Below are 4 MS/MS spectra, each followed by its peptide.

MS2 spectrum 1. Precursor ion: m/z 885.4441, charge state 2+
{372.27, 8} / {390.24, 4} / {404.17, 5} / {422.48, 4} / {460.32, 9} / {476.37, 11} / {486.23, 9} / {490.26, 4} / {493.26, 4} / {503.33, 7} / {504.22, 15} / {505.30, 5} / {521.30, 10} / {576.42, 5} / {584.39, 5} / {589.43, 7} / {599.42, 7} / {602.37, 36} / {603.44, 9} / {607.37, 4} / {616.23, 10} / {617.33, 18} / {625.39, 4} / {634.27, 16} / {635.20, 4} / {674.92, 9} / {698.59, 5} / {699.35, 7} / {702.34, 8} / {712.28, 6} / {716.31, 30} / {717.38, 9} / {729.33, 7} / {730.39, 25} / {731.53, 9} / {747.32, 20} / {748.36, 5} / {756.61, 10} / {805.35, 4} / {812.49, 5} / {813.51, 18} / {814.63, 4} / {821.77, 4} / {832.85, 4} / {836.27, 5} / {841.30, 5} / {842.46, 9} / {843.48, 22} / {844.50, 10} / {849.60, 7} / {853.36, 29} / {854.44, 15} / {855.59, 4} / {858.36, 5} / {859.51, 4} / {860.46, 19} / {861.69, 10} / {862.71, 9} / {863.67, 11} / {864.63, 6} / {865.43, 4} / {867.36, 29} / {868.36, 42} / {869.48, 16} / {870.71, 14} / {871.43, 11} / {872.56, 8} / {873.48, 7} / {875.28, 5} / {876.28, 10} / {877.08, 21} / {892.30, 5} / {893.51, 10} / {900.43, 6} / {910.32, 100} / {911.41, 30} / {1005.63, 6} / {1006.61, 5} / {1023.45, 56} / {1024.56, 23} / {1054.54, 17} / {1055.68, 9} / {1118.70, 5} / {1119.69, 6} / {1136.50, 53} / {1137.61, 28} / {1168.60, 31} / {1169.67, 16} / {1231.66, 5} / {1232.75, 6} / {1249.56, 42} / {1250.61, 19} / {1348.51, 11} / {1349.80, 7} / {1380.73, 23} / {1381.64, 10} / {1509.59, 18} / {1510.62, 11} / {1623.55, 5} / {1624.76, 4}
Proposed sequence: SGNYVIIIGHNPDENK
Match confidence: firm, 99%
Mods: none | Molecular formula: C77H120N22O26 | Explained intensity: 69% | Specificity: one end was not made by the enzyme
Peak annotations: y3 (390.24), y5 (602.37), y6 (716.31), y7 (853.36), y8 (910.32), y9 (1023.45), y10 (1136.50), y11 (1249.56), y11(2+) (625.39), y12(2+) (674.92), y13(2+) (756.61), y14(2+) (813.51), b5 (521.30), b6 (634.27), b7 (747.32), b8 (860.46), b10 (1054.54), b11 (1168.60), b13 (1380.73), b14 (1509.59), y6-17 (699.35), y7-17 (836.27), y8-18 (892.30), y11-18 (1231.66), b4-18 (404.17), b5-17 (504.22), b6-18 (616.23), b6-17 (617.33), b7-18 (729.33), b7-17 (730.39), b8-18 (842.46), b8-17 (843.48), b9-17 (900.43), a5 (493.26), parent-18(2+) (876.28), y5 M+1 (603.44), b6 M+1 (635.20), y6 M+1 (717.38), b7-17 M+1 (731.53), b7 M+1 (748.36), b8-17 M+1 (844.50), y7 M+1 (854.44), y8 M+1 (911.41), y9 M+1 (1024.56), b10 M+1 (1055.68), y10 M+1 (1137.61), b11 M+1 (1169.67), y11 M+1 (1250.61), b13 M+1 (1381.64), b14 M+1 (1510.62)

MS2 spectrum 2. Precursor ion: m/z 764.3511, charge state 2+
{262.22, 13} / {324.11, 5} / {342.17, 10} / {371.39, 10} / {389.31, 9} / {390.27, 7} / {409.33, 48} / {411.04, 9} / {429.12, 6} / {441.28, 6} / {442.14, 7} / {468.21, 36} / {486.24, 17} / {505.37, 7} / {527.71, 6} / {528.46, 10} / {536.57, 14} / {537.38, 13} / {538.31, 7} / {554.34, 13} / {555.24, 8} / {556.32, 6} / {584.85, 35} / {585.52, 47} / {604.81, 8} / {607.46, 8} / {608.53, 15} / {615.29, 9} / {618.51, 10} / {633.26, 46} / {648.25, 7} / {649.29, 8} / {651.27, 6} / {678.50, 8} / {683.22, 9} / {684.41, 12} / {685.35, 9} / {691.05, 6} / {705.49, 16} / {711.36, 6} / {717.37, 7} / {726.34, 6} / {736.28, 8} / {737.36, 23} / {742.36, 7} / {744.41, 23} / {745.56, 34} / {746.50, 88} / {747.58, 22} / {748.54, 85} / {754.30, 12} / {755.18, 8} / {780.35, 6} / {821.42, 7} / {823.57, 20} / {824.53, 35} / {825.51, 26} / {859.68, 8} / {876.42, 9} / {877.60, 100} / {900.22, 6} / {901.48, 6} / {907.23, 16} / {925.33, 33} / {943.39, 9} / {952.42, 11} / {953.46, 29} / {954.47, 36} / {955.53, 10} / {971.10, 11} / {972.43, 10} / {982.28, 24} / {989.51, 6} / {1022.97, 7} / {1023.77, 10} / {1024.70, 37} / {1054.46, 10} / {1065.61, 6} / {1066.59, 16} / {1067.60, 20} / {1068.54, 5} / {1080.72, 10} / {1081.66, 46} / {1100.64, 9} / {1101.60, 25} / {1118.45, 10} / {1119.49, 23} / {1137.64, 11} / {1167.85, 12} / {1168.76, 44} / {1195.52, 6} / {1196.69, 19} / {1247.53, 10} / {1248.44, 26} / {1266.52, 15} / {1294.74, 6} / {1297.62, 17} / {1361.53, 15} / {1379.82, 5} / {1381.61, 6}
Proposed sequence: ETESGFEYGLFDK[Label:13C(6)]
Match confidence: firm, 99%
Mods: a heavy SILAC label on K13 | Molecular formula: C63[13C]6H96N14O25 | Explained intensity: 28%
Peak annotations: y4 (528.46), y5 (585.52), y6 (748.54), y7 (877.60), y8 (1024.70), y9 (1081.66), y10 (1168.76), y10(2+) (584.85), y11 (1297.62), b6 (651.27), b7 (780.35), b8 (943.39), b3-18 (342.17), b5-18 (486.24)

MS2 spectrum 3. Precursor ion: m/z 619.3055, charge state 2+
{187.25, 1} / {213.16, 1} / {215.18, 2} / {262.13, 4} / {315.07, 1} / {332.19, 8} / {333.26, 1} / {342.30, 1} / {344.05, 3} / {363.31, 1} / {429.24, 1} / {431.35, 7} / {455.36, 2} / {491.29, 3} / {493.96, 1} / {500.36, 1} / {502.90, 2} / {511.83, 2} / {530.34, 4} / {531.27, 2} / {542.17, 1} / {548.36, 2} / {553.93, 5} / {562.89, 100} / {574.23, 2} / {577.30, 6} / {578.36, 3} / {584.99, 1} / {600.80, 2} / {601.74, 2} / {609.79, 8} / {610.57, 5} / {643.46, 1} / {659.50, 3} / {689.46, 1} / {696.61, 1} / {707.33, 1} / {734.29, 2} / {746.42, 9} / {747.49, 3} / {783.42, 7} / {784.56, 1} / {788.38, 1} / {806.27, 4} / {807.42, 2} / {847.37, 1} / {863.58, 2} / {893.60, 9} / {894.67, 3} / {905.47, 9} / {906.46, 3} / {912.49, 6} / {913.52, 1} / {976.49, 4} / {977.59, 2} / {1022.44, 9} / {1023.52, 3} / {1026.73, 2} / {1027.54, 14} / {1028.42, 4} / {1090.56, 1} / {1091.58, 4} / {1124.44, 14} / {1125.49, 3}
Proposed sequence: DVEFSEVVNAK isolated at M+1
Match confidence: good, 90%
Mods: none | Molecular formula: C54H85N13O20 | Explained intensity: 30%
Peak annotations: y3 (332.19), y4 (431.35), y5 (530.34), y6 (659.50), y7 (746.42), y8 (893.60), y9 (1022.44), b2 (215.18), b3 (344.05), b4 (491.29), b7 (806.27), b8 (905.47), parent-18(2+) (609.79), y5 M+1 (531.27), y7 M+1 (747.49), b7 M+1 (807.42), y8 M+1 (894.67), b8 M+1 (906.46), y9 M+1 (1023.52)

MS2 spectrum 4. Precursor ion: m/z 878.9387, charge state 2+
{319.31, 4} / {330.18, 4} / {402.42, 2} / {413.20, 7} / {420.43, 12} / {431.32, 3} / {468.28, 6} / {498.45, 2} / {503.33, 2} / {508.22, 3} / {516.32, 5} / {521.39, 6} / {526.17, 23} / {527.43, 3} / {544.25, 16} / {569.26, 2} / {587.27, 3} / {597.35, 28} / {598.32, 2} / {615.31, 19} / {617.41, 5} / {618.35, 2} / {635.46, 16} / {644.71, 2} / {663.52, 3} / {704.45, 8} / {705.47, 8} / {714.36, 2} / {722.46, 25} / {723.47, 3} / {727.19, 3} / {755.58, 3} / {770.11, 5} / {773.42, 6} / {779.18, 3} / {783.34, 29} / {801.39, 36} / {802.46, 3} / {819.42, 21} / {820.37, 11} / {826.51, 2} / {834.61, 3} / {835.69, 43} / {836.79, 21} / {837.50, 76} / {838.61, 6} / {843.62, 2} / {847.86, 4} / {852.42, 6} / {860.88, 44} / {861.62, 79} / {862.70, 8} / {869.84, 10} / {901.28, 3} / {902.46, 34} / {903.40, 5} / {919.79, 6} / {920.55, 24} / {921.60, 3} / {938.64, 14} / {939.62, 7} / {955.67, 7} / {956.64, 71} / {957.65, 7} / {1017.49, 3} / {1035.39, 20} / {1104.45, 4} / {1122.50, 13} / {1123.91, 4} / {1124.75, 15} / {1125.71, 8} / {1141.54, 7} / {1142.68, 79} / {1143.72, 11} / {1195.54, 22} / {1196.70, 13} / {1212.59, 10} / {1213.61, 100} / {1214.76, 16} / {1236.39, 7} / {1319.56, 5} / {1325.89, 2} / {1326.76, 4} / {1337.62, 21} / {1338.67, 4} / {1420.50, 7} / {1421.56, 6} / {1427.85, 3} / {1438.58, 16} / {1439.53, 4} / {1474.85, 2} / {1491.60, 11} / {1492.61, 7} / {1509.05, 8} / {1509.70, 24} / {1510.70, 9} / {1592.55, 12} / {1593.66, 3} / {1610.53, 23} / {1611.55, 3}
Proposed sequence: AEETIAWLDSNTTATK[Label:13C(6)]
Match confidence: firm, 99%
Mods: a heavy SILAC label on K16 | Molecular formula: C69[13C]6H119N19O29 | Explained intensity: 41%
Peak annotations: y5 (527.43), y9 (956.64), y10 (1142.68), y11 (1213.61), y12 (1326.76), y13 (1427.85), y13(2+) (714.36), b3 (330.18), b4 (431.32), b5 (544.25), b6 (615.31), b7 (801.39), y11-18 (1195.54), y13-18(2+) (705.47), b4-18 (413.20), b5-18 (526.17), b6-18 (597.35), b7-18 (783.34), b11-18 (1212.59), a5 (516.32), a6 (587.27), a7 (773.42), parent-18(2+) (869.84), b6-18 M+1 (598.32), b7 M+1 (802.46), y9 M+1 (957.65), y10 M+1 (1143.72), y11-18 M+1 (1196.70), y11 M+1 (1214.76)

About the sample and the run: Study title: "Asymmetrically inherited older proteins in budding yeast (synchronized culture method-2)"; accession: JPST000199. Species: Saccharomyces cerevisiae. The study seeks yeast proteins whose older copies are preferentially retained by mother cells at division, which may contribute to replicative aging. Virgin G1 cells were grown through one synchronized cycle while newly synthesized proteins were labelled with stable-isotope amino acids; mother and daughter cells were then separated and their proteomes analysed in three datasets, each fractionated. Digestion was done with trypsin. Run on LTQ Orbitrap. Expect fragment mass errors of up to 0.5 m/z.